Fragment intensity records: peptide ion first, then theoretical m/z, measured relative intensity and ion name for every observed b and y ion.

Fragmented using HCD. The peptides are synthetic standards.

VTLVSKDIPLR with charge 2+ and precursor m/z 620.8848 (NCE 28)
175.119 : 80 y1
201.123 : 240 b2
314.207 : 300 b3
385.256 : 160 y3
413.276 : 140 b4
464.285 : 300 y8++
498.340 : 380 y4
520.827 : 680 y9++
571.351 : 600 y10++
613.367 : 320 y5
741.462 : 170 y6
743.430 : 160 b7
828.494 : 1000 y7
856.514 : 80 b8
927.562 : 330 y8
1040.646 : 170 y9
1066.651 : 80 b10

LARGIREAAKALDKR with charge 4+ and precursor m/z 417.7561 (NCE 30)
175.119 : 224 y1
185.128 : 82 b2
209.624 : 20 y3++
266.166 : 224 y4++
301.685 : 265 y5++
303.214 : 1000 y2
334.222 : 41 b6++
356.221 : 41 b10+++
379.900 : 347 b11+++
398.743 : 41 b7++
417.595 : 143 b12+++
434.262 : 143 b8++
455.937 : 122 b13+++
469.780 : 428 b9++
498.635 : 122 b14+++
501.291 : 41 y9++
531.325 : 326 y4
533.828 : 939 b10++
569.346 : 306 b11++
602.362 : 224 y5
625.888 : 41 b12++
683.402 : 61 b13++

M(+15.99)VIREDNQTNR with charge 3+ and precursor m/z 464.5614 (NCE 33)
175.119 : 197 y1
247.111 : 56 b2
289.162 : 169 y2
360.195 : 28 b3
380.687 : 14 b6++
390.210 : 408 y3
516.745 : 253 y8++
518.268 : 141 y4
573.286 : 1000 y9++
622.821 : 423 y10++
632.311 : 253 y5
645.339 : 28 b5
747.338 : 42 y6
760.366 : 28 b6
874.409 : 56 b7
876.381 : 85 y7

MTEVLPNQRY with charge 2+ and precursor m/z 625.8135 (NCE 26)
233.095 : 90 b2
339.172 : 30 y5++
362.138 : 190 b3
395.714 : 30 y6++
461.206 : 220 b4
509.769 : 10 y8++
560.293 : 10 y9++
574.291 : 80 b5
580.284 : 20 y4
677.337 : 1000 y5
790.421 : 340 y6
889.489 : 150 y7
1018.532 : 150 y8
1119.579 : 40 y9

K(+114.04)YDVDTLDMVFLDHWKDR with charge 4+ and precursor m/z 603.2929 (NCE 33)
136.074 : 40 Imm-Y
175.119 : 180 y1
290.146 : 60 y2
368.169 : 20 b5++
371.193 : 130 y5++
372.858 : 20 y8+++
406.208 : 80 b2
418.241 : 80 y3
418.693 : 40 b6++
428.707 : 100 y6++
485.249 : 220 y7++
521.235 : 170 b3
532.748 : 20 b8++
558.783 : 920 y8++
559.280 : 480 y13+++
604.320 : 190 y4
608.317 : 610 y9++
620.304 : 160 b4
673.837 : 390 y10++
723.342 : 40 y17+++
731.351 : 1000 y11++
735.331 : 280 b5
741.379 : 290 y5
787.893 : 110 y12++
836.378 : 480 b6
838.417 : 100 y13++
856.406 : 290 y6
895.930 : 40 y14++
949.463 : 50 b7
969.490 : 190 y7
1064.490 : 140 b8
1116.558 : 230 y8
1195.530 : 30 b9
1215.627 : 50 y9

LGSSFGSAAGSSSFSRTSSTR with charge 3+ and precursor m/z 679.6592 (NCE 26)
171.113 : 80 b2
258.145 : 40 b3
345.177 : 30 b4
492.245 : 40 b5
514.760 : 10 y9++
549.267 : 20 b6
558.276 : 20 y10++
601.792 : 40 y11++
630.302 : 210 y12++
636.299 : 40 b7
665.821 : 290 y13++
701.339 : 230 y14++
707.336 : 10 b8
744.856 : 270 y15++
773.366 : 1000 y16++
837.890 : 20 b18++
846.900 : 370 y17++
881.406 : 20 b19++
890.416 : 210 y18++
933.932 : 110 y19++
962.443 : 270 y20++

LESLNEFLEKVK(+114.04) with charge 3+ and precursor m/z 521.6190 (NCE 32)
243.134 : 600 b2
261.156 : 430 y1
330.166 : 160 b3
360.224 : 340 y2
365.727 : 60 y5++
439.261 : 30 y6++
443.250 : 40 b4
488.319 : 450 y3
503.782 : 40 y7++
557.293 : 110 b5
560.803 : 30 y8++
617.362 : 1000 y4
651.851 : 10 b11++
660.862 : 20 y10++
686.336 : 320 b6
730.446 : 920 y5
833.404 : 90 b7
877.514 : 410 y6
1006.557 : 170 y7
1120.600 : 120 y8

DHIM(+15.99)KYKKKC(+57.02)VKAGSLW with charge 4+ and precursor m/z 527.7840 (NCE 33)
205.097 : 1000 y1
253.093 : 910 b2
318.181 : 50 y2
366.177 : 300 b3
466.737 : 20 b7++
483.256 : 10 b11+++
513.213 : 20 b4
530.784 : 30 b8++
549.634 : 30 b13+++
568.641 : 30 b14+++
581.653 : 50 y14+++
594.832 : 20 b9++
597.652 : 270 b15+++
619.348 : 60 y15+++
635.346 : 570 b16+++
652.879 : 20 y11++
661.367 : 30 y6
734.411 : 30 y12++
788.429 : 60 b12++
798.458 : 30 y13++
823.947 : 30 b13++
852.458 : 30 b14++
895.974 : 40 b15++

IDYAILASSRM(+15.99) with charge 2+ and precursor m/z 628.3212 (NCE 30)
166.053 : 40 y1
229.118 : 220 b2
322.154 : 20 y2
392.182 : 380 b3
397.215 : 10 y7++
409.186 : 80 y3
463.219 : 580 b4
496.218 : 390 y4
567.255 : 740 y5
576.303 : 210 b5
680.340 : 1000 y6
689.387 : 30 b6
793.424 : 430 y7
864.461 : 220 y8
1027.524 : 100 y9
1090.589 : 20 b10
1142.551 : 130 y10

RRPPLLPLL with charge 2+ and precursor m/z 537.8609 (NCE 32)
132.102 : 121 y1
245.186 : 167 y2
310.703 : 242 b5++
313.210 : 409 b2
342.239 : 894 y3
367.245 : 818 b6++
415.772 : 864 b7++
455.323 : 136 y4
472.314 : 1000 b8++
620.399 : 121 b5
733.483 : 500 b6
762.512 : 485 y7

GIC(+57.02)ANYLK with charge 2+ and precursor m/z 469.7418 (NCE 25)
147.113 : 120 y1
171.113 : 130 b2
260.197 : 60 y2
331.143 : 80 b3
384.689 : 280 y6++
423.260 : 40 y3
441.231 : 40 y7++
537.303 : 100 y4
608.340 : 240 y5
768.371 : 1000 y6

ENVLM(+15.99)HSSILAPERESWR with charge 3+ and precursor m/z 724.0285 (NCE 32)
175.119 : 170 y1
244.093 : 480 b2
343.161 : 280 b3
361.198 : 20 y2
367.191 : 50 y5++
448.230 : 60 y3
456.245 : 50 b4
480.238 : 80 y7++
515.757 : 70 y8++
572.299 : 130 y9++
577.273 : 30 y4
603.281 : 20 b5
628.841 : 60 y10++
672.357 : 290 y11++
715.873 : 740 y12++
733.374 : 40 y5
784.402 : 1000 y13++
857.920 : 270 y14++
862.417 : 20 y6
905.444 : 30 b16++
914.462 : 240 y15++
959.469 : 40 y7
963.996 : 40 y16++
1027.488 : 20 b9
1030.506 : 20 y8
1143.591 : 10 y9